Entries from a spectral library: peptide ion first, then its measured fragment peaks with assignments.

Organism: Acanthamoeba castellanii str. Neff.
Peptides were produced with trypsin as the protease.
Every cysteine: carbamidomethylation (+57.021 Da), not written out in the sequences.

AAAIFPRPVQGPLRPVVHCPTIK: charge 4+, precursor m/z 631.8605
102.055	27	?
110.072	44	H immonium
115.087	105	a2+
120.081	100	F immonium
129.102	64	y1-H2O+
130.086	27	y1-NH3+
133.043	23	C(cam) immonium
136.076	28	?
143.081	152	b2+
143.118	16	?
147.113	43	y1+
155.082	15	?
157.134	99	?
169.097	38	?
173.091	38	?
175.119	38	?
176.107	44	?
178.053	29	?
185.128	52	?
199.180	38	?
210.025	186	?
214.118	122	b3+
215.139	23	?
221.128	108	?
227.175	19	?
231.112	137	?
249.123	99	?
260.197	21	y2+
286.176	41	?
298.211	20	?
302.150	320	?
320.160	198	?
327.201	16	b4+
342.204	23	?
388.222	21	?
399.198	15	?
399.260	29	?
405.249	195	?
415.234	51	?
433.244	174	?
458.297	50	y4+
516.284	27	?
518.332	21	?
528.316	19	?
534.294	23	?
546.327	40	?
597.407	33	?
599.311	21	?
616.341	524	?
618.326	18	y5+
622.848	15	?
629.368	22	?
642.693	15	?
647.372	31	?
673.361	49	?
684.394	27	y18+++
717.388	710	?
727.411	16	?
733.417	15	y19+++
764.367	20	?
765.772	15	?
770.426	19	?
809.454	34	?
818.488	28	?
822.376	24	?
830.472	859	?
863.428	19	?
883.024	24	?
913.526	22	?
918.408	32	?
919.430	173	?
920.449	23	?
943.556	220	?
963.525	17	?
1014.593	318	?
1021.572	15	?
1037.566	31	?
1051.537	94	?
1053.544	44	?
1063.550	38	?
1443.835	22	?
1578.838	29	?
1580.887	34	?
1593.867	15	?
1740.933	53	?
1770.042	43	b17+
1773.959	36	?
1797.996	36	?
1834.059	35	?
1921.025	51	?
2034.131	124	y18-NH3+
2051.167	589	y18+
2105.153	83	?
2181.190	47	?
2198.235	999	y19+
2311.327	530	y20+
2364.333	59	y21-H2O+
2382.354	754	y21+
2453.373	120	y22+
2952.258	268	?
Certainty: 90%

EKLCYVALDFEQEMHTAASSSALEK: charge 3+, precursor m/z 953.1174
101.072	27	Q immonium
102.056	30	a1+
110.072	79	H immonium
120.081	38	F immonium
129.103	339	y1-H2O+
130.087	60	y1-NH3+
136.076	45	Y immonium
147.113	108	y1+
185.165	33	?
210.026	78	?
222.124	54	?
233.129	27	?
240.135	396	b2-H2O+
258.145	184	b2+
270.182	35	?
274.123	74	internal LC
276.156	101	y2+
296.105	30	internal CY-CO
324.102	61	internal CY
335.209	53	?
353.219	103	b3-H2O+
371.230	261	b3+
389.184	35	?
389.241	97	y3+
423.170	76	internal CYV
437.186	95	internal LCY
460.279	41	y4+
494.208	62	internal CYVA
513.250	45	b4-H2O+
531.261	62	b4+
536.255	42	internal LCYV
547.311	43	y5+
607.295	52	?
634.345	53	y6+
676.311	52	b5-H2O+
694.324	67	b5+
721.374	107	y7+
722.388	30	?
747.388	37	?
775.383	98	b6-H2O+
792.411	108	y8+
793.398	129	b6+
846.418	34	b7-H2O+
863.449	248	y9+
864.440	33	b7+
910.106	35	y24+++
933.431	29	?
941.744	38	?
941.950	56	?
942.429	28	?
948.107	110	?
964.496	318	y10+
977.514	56	b8+
1023.985	35	y19-H2O++
1032.985	37	y19++
1034.478	43	?
1073.513	65	y20-H2O++
1083.546	59	y11-H2O+
1092.537	63	b9+
1101.557	343	y11+
1155.029	39	?
1155.552	34	?
1165.537	35	?
1202.521	48	?
1214.583	32	y12-H2O+
1226.546	56	b22-NH3++
1232.599	166	y12+
1244.077	106	y22++
1245.559	62	?
1291.614	29	b23++
1302.103	52	?
1343.586	36	?
1361.639	150	y13+
1368.631	37	?
1472.686	101	y14-NH3+
1489.700	113	y14+
1618.724	81	?
1765.796	308	y16+
1766.766	26	?
1862.820	85	y17-H2O+
1879.849	32	?
1880.816	33	?
1880.844	336	y17+
1975.902	106	y18-H2O+
1993.914	428	y18+
2047.942	102	b17-H2O+
2064.963	856	y19+
2136.963	55	b18+
2147.014	52	y20-NH3+
2164.025	665	y20+
2327.089	473	y21+
2362.020	27	?
2433.074	31	?
2469.110	150	b22+
2487.127	428	y22+
2582.202	89	b23+
2600.209	458	y23+
2729.308	102	?
2839.331	756	?
2857.343	999	parent+
Certainty: 99%

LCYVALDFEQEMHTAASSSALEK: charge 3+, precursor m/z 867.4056
120.080	46	F immonium
129.101	35	y1-H2O+
130.086	20	y1-NH3+
131.117	202	?
133.042	13	C(cam) immonium
133.085	16	?
136.075	191	Y immonium
147.112	60	y1+
157.133	55	?
171.113	13	internal VA
210.024	17	?
235.143	58	internal YV-CO
245.074	11	?
246.125	76	a2+
257.094	96	?
258.106	17	internal EQ
258.144	61	y2-H2O+
263.137	50	internal YV
273.072	53	?
274.120	459	b2+
276.154	52	y2+
296.105	42	internal CY-CO
300.152	20	internal ALD
324.099	63	internal CY
334.176	64	internal YVA
346.174	130	?
389.236	67	y3+
423.166	76	internal CYV
436.136	64	?
437.182	226	b3+
460.273	18	y4+
478.170	15	?
487.317	11	?
494.202	25	internal CYVA
511.970	12	?
535.201	24	?
536.253	15	b4+
547.305	21	y5+
562.268	11	?
606.245	18	?
607.285	21	b5+
634.337	25	y6+
704.319	16	?
721.372	89	y7+
789.389	15	?
792.400	80	y8+
809.871	22	y15++
810.362	26	?
836.424	17	?
863.445	120	y9+
883.902	48	?
940.915	19	y17++
964.491	156	y10+
1032.976	67	y19++
1033.277	15	?
1034.461	17	?
1073.992	19	y20-NH3++
1082.512	41	y20++
1101.550	136	y11+
1102.532	71	?
1155.024	21	y21-H2O++
1164.540	34	?
1165.055	97	?
1232.570	84	?
1273.530	21	?
1361.608	61	?
1489.677	86	y14+
1765.793	203	y16+
1880.822	527	y17+
1975.873	58	y18-H2O+
1993.908	570	y18+
2046.913	54	y19-H2O+
2064.943	999	y19+
2164.016	504	y20+
2326.062	498	?
Certainty: 99%

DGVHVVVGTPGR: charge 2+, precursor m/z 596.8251
108.252	22	?
110.072	478	H immonium
115.656	22	?
129.102	17	?
136.075	27	?
137.467	18	?
140.873	20	?
142.325	19	?
143.058	21	?
147.113	19	?
170.061	21	?
172.108	31	?
175.118	56	y1+
185.165	23	?
199.916	25	?
209.140	158	internal VH-CO
237.135	149	internal VH
250.987	25	?
312.166	180	y3-NH3+
329.194	52	y3+
381.187	158	a4+
409.179	297	b4+
461.266	31	y9++
480.256	57	a5+
487.263	123	y5+
508.253	167	b5+
540.316	34	?
578.299	40	?
586.332	304	y6+
618.393	51	?
666.947	42	?
685.398	999	y7+
784.468	505	y8+
921.528	50	y9+
Certainty: 99%